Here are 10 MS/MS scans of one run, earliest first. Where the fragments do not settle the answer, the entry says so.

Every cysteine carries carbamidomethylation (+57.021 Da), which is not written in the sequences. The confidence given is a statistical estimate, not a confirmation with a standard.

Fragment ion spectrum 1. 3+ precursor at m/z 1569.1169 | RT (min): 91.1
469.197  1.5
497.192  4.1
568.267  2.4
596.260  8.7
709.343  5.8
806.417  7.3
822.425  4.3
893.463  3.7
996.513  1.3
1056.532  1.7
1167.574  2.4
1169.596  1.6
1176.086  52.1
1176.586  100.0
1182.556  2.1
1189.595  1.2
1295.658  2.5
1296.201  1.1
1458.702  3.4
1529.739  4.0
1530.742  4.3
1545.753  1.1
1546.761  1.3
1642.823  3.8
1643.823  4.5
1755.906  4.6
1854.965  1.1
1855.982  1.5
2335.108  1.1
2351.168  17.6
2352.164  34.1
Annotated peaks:
  2351.168 y(19)
  1176.086 y(19)++
  1176.586 b(10)
  2352.164 b(21)
  1167.574 y(19)-NH3++
  2335.108 b(21)-NH3
Peptide call: LIESQETFDLLVNNAGFAIFESFLEIKPESFDRM(ox)HETNVR with an M+3 precursor
Posterior probability: 0.45

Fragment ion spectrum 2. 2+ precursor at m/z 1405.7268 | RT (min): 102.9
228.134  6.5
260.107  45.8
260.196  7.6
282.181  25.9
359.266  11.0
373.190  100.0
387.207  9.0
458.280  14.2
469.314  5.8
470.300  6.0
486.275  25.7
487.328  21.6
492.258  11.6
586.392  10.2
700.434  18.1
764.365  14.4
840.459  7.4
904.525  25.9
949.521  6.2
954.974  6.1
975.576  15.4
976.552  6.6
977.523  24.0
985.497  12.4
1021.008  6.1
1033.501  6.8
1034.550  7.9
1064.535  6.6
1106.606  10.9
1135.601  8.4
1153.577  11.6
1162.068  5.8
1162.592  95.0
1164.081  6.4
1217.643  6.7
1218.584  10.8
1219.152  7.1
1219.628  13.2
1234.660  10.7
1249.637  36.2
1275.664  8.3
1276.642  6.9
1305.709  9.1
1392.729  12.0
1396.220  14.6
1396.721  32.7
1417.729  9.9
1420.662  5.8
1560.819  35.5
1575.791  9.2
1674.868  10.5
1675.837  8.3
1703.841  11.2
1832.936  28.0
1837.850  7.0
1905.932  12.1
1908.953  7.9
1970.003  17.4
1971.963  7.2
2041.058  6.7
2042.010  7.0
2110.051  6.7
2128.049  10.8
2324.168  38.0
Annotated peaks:
  260.196 y(2)
  359.266 y(3)
  487.328 y(4)
  586.392 y(5)
  700.434 y(6)
  904.525 y(8)
  975.576 y(9)
  1106.606 y(10)
  1234.660 y(11)
  1305.709 y(12)
  1392.729 y(13)
  1560.819 y(15)
  1674.868 y(16)
  1832.936 y(18)
  1970.003 y(19)
  985.497 y(19)++
  2041.058 y(20)
  1021.008 y(20)++
  2128.049 y(21)
  1064.535 y(21)++
  2324.168 y(23)
  1162.592 y(23)++
  1219.152 y(24)++
  1275.664 y(25)++
  260.107 b(2)
  373.190 b(3)
  486.275 b(4)
  840.459 b(8)
  977.523 b(9)
  1034.550 b(10)
  1135.601 b(11)
  1249.637 b(12)
  1417.729 b(14)
  1575.791 b(16)
  1703.841 b(17)
  1905.932 b(19)
  2110.051 b(21)
  1162.068 b(23)++
  469.314 y(4)-H2O
  470.300 y(4)-NH3
  1217.643 y(11)-NH3
  458.280 a(4)
  1396.220 p-H2O++
  1396.721 p-NH3++
  228.134 internal VQ
  387.207 internal CLI
  492.258 internal PVSAH
Peptide call: VCLIPVSAHGTNPASAQMAGFNVQVIK with an M+1 precursor
Posterior probability: 0.99

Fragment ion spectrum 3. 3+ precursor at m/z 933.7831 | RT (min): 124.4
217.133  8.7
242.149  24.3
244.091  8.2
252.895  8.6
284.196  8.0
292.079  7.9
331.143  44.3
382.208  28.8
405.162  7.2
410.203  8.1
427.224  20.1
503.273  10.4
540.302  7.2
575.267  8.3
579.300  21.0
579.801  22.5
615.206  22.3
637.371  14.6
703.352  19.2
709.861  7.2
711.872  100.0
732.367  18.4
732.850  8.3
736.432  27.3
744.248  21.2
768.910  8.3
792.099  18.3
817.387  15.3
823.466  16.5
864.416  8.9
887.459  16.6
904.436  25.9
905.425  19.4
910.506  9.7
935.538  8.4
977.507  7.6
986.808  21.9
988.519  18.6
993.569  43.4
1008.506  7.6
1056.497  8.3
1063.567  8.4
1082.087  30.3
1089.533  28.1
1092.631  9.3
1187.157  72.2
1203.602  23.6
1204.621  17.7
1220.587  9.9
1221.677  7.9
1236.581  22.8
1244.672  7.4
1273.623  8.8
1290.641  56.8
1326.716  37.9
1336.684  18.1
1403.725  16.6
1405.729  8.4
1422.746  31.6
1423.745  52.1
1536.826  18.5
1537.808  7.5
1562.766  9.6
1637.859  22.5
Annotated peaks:
  817.387 y(8)
  904.436 y(9)
  1236.581 y(12)
  1056.497 y(19)++
  732.367 b(13)++
  1562.766 b(14)
  732.850 y(14)-H2O++
Peptide call: SGPFGQIFRPDNFVFGQSGAGNNWAK with an M+1 precursor
Posterior probability: 0.35
Close rivals: SGPFGQ(deam)IFRPDNFVFGQSGAGNNWAK (confidence 0.15)

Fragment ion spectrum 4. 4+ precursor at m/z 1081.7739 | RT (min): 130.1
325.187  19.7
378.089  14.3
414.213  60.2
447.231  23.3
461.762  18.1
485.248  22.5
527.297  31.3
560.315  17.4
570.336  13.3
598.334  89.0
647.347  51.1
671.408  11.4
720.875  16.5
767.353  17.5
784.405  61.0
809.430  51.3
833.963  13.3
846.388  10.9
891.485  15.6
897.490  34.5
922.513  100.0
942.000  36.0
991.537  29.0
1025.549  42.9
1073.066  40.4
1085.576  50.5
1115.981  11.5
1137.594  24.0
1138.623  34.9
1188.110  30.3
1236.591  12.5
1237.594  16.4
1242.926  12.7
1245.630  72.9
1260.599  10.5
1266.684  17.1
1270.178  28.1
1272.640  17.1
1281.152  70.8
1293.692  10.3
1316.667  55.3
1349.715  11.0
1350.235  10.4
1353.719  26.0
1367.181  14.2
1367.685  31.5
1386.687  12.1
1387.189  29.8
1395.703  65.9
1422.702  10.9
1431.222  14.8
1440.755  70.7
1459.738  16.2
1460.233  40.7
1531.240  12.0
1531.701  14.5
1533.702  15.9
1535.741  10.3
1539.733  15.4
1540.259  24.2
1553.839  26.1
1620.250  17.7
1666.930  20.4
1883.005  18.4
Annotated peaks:
  447.231 y(4)
  560.315 y(5)
  647.347 y(6)
  784.405 y(7)
  897.490 y(8)
  1025.549 y(9)
  1138.623 y(10)
  1266.684 y(11)
  1353.719 y(12)
  1440.755 y(13)
  720.875 y(13)++
  1553.839 y(14)
  1666.930 y(15)
  833.963 y(15)++
  891.485 y(16)++
  1883.005 y(17)
  942.000 y(17)++
  991.537 y(18)++
  1073.066 y(19)++
  1137.594 y(20)++
  1188.110 y(21)++
  1281.152 y(23)++
  1316.667 y(24)++
  1367.181 y(25)++
  1395.703 y(26)++
  1431.222 y(27)++
  1459.738 y(28)++
  1539.733 y(29)++
  414.213 b(3)
  527.297 b(4)
  598.334 b(5)
  809.430 b(7)
  922.513 b(8)
  461.762 b(8)++
  1085.576 b(9)
  1533.702 b(13)
  767.353 b(13)++
  846.388 b(15)++
  1272.640 y(23)-NH3++
  1386.687 y(26)-H2O++
  1387.189 y(26)-NH3++
  1422.702 y(27)-NH3++
  1531.240 y(29)-NH3++
  570.336 a(5)
  325.187 internal PNI
  378.089 internal CCG
  485.248 internal HYIA
  1367.685 y(25)++ isotope
  1460.233 y(28)++ isotope
Peptide call: IHYIAPNIYCCGAGTAADTEYVTDLISSQIQLHSLNTGR with an M+1 precursor
Posterior probability: 0.99

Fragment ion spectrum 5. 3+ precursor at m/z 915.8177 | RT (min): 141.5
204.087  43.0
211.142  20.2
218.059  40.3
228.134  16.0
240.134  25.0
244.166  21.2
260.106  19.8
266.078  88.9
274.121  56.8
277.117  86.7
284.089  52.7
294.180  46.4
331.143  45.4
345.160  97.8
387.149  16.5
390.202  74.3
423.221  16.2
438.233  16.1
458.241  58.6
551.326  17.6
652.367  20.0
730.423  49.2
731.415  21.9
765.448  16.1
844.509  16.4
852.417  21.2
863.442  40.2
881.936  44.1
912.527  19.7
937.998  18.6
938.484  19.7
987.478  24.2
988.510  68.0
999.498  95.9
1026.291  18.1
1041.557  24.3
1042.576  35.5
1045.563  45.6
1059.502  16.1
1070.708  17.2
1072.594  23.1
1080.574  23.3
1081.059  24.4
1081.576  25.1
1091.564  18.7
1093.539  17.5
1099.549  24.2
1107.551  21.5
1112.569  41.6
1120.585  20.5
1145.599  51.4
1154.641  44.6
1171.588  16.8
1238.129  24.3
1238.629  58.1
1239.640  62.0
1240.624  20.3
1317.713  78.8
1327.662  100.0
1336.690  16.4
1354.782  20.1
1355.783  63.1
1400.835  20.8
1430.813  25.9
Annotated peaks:
  423.221 y(3)
  551.326 y(4)
  652.367 y(5)
  765.448 y(6)
  912.527 y(7)
  1041.557 y(8)
  1154.641 y(9)
  1317.713 y(10)
  1430.813 y(11)
  937.998 y(15)++
  988.510 y(16)++
  1080.574 y(18)++
  1238.129 y(21)++
  438.233 b(5)-H2O
  1238.629 y(21)++ isotope
Peptide call: AVVGEEALTSEDLLYLEFLTKFEK with an M+1 precursor
Posterior probability: 0.99

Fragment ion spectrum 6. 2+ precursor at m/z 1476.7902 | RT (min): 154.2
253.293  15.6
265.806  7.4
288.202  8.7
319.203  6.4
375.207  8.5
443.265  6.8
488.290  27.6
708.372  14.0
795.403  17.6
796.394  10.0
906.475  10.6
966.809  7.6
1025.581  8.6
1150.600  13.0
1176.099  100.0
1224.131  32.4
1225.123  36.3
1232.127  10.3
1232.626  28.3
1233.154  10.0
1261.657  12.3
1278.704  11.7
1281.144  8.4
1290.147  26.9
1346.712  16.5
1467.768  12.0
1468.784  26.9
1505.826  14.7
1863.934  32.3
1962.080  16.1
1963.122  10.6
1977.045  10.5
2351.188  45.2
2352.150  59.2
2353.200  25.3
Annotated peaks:
  288.202 y(2)
  708.372 y(6)
  795.403 y(7)
  1150.600 y(10)
  1278.704 y(11)
  1505.826 y(13)
  1863.934 y(16)
  1977.045 y(17)
  2351.188 y(20)
  1176.099 y(20)++
  1232.626 y(21)++
  488.290 b(5)
  1261.657 y(11)-NH3
  1224.131 y(21)-NH3++
  1281.144 y(23)-NH3++
  1467.768 p-NH3++
Peptide call: IFIGGLPNYLNEDQVKELLSSFGELR with an M+1 precursor
Posterior probability: 0.90

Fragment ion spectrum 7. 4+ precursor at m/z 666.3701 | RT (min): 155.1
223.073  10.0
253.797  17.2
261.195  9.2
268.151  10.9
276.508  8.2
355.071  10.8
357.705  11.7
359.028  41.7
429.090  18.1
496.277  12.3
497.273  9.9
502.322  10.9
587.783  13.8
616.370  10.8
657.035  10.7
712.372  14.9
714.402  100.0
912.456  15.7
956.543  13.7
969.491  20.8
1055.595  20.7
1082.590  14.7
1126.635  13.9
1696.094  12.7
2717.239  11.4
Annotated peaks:
  502.322 y(4)
  714.402 y(6)
  357.705 y(6)++
  1055.595 y(9)
  1126.635 y(10)
  969.491 b(10)
  1082.590 b(11)
Peptide call: FGIAHAMALGLGPWLAVEIPDLIEK with an M+1 precursor
Posterior probability: 0.90

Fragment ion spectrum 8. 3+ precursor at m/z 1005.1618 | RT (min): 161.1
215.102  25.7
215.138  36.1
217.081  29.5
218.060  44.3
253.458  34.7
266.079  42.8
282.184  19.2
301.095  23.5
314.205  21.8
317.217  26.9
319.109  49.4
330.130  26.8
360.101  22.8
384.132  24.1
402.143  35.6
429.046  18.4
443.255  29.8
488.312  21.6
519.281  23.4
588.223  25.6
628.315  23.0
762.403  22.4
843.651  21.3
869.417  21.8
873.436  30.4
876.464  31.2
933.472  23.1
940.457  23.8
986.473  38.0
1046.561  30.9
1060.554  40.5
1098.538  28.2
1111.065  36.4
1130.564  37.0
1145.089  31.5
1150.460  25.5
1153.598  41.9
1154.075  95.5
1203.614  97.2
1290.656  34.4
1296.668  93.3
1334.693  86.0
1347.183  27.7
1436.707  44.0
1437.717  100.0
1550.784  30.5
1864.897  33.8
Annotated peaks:
  317.217 y(3)
  519.281 y(5)
  762.403 y(7)
  1060.554 y(10)
  1436.707 y(13)
  1864.897 y(16)
  1154.075 y(20)++
  1203.614 y(21)++
  1296.668 y(22)++
  1347.183 y(23)++
  218.060 b(2)
  319.109 b(3)
  1145.089 y(20)-H2O++
  301.095 b(3)-H2O
  402.143 b(4)-H2O
  588.223 b(5)-H2O
  217.081 internal SE
  443.255 internal SEII
  1437.717 y(13) isotope
Peptide call: CGTTWVSEIIWQ(deam)IFNDGQIDKSDIGK with an M+2 precursor
Posterior probability: 0.55
Close rivals: CGTTWVSEIIWQIFN(deam)DGQIDKSDIGK with an M+2 precursor (confidence 0.25); CGTTWVSEIIWQIFNDGQIDKSDIGK with an M+3 precursor (confidence 0.05)

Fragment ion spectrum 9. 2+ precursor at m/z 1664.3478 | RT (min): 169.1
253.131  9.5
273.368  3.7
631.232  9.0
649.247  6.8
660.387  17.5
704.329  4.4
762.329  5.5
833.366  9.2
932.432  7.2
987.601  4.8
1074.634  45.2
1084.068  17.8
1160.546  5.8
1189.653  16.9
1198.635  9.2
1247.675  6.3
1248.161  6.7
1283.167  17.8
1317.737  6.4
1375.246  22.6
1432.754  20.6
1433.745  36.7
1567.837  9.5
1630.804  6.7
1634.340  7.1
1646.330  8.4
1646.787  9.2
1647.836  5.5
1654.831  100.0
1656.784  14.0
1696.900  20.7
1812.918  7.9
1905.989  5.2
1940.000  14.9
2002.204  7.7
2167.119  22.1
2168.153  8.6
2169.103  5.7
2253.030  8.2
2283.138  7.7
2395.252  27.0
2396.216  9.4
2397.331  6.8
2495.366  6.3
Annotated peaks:
  660.387 y(5)
  987.601 y(8)
  1074.634 y(9)
  1189.653 y(10)
  1317.737 y(11)
  1567.837 y(13)
  1696.900 y(14)
  1940.000 y(16)
  2167.119 y(18)
  1084.068 y(18)++
  2395.252 y(20)
  1247.675 y(21)++
  1283.167 y(22)++
  1375.246 y(24)++
  1432.754 y(25)++
  649.247 b(6)
  762.329 b(7)
  833.366 b(8)
  932.432 b(9)
  1160.546 b(11)
  1630.804 b(15)
  2253.030 b(20)
  631.232 b(6)-H2O
  1654.831 p-H2O++
Peptide call: EAFDDAIAVLDNLKDESYKDSTLIMQLLR with an M+1 precursor
Posterior probability: 0.99

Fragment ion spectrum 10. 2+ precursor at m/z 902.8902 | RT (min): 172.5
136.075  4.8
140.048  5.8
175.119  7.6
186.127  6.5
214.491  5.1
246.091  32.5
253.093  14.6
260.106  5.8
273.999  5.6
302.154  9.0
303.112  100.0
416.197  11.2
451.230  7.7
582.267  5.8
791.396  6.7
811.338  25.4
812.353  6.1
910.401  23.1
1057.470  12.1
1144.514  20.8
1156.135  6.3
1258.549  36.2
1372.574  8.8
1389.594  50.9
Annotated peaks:
  175.119 y(1)
  451.230 y(3)
  582.267 y(4)
  811.338 y(6)
  910.401 y(7)
  1057.470 y(8)
  1144.514 y(9)
  1258.549 y(10)
  1389.594 y(11)
  246.091 b(2)
  303.112 b(3)
  416.197 b(4)
  1372.574 y(11)-NH3
  302.154 internal MGI
Peptide call: (carb)-AMGIMNSFVNDMFER
Posterior probability: 0.85

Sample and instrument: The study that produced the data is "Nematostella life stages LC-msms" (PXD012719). The sample derives from Nematostella vectensis. Protein cleavage by trypsin. How were the spectra acquired? On Q Exactive, using HCD.